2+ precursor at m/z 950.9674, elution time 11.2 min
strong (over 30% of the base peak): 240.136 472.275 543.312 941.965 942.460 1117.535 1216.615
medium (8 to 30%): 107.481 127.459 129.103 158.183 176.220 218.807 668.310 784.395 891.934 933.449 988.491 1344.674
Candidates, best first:
1. EKNNAQVEESTQAPEVK, probability 0.90
Modified residues: none | Chemical formula: C78H129N23O32 | Monoisotopic mass: 1899.9174 Da | Backbone bonds with an ion: 6 of 16 | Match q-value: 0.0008 | Protein match: Small ribosomal subunit protein bS1 (Celly_0178, F0RGI8) | Termini: one end was not made by the enzyme | Order not shown by the fragments: E1-A5, E9-Q12, P14-K17
Fragment matches:
* 129.103 = y1-18
* 240.136 = b2-18
* 472.275 = y4
* 543.312 = y5
* 784.395 = b7
* 941.965 = p-18(2+)
* 942.460 = p-17(2+)
* 988.491 = y9
* 1117.535 = y10
* 1216.615 = y11
* 1344.674 = y12

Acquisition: Species listed for the study: Cellulophaga lytica and Pseudosulfitobacter pseudonitzschiae. Experimental condition: material: cells from agar colonies; medium: RMAR agar (1.2% agar). Enzymatic digestion was performed using trypsin. Tandem mass spectra were obtained on Orbitrap Exploris 480 by means of HCD fragmentation.